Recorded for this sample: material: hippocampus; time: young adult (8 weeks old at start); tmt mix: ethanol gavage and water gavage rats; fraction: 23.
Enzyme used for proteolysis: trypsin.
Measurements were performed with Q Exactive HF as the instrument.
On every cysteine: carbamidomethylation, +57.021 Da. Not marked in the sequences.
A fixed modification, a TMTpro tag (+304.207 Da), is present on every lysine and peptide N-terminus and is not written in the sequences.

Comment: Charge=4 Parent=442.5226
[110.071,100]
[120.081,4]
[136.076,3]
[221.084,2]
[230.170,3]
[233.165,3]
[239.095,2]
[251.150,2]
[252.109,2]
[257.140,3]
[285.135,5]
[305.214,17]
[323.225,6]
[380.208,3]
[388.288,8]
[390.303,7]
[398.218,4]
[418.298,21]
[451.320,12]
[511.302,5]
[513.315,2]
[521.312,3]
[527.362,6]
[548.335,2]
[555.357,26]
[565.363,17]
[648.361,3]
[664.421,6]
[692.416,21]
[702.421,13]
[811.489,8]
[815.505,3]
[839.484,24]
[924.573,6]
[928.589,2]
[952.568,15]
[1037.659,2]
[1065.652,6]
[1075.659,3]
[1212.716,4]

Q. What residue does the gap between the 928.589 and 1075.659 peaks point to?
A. The observed gap, 147.070, agrees with the residue mass of phenylalanine (F), 147.068.

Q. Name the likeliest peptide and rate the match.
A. IHHFIIHNK
Probability: 0.99

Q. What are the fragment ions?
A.
mz,ion
451.320,y1
565.363,y2
702.421,y3
815.505,y4
928.589,y5
1075.659,y6
1212.716,y7
418.298,b1
555.357,b2
692.416,b3
839.484,b4
952.568,b5
1065.652,b6
548.335,y2-NH3
390.303,a1
527.362,a2
664.421,a3
811.489,a4
924.573,a5
1037.659,a6
251.150,int IH
252.109,int HN
257.140,int HF-CO
285.135,int HF
398.218,int HFI
511.302,int HFII
110.071,Imm-H
120.081,Imm-F
305.214,intact tag

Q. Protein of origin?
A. Anoctamin (Ano4, A0A0G2K0I0), residues 442 to 450.

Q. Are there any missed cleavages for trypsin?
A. The peptide contains none.

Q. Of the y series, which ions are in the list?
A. y1, y2, y3, y4, y5, y6 and y7.

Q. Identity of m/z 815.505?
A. m/z 815.505 is assigned as y4, that is, the last 4 residues (IHNK), charge 1+.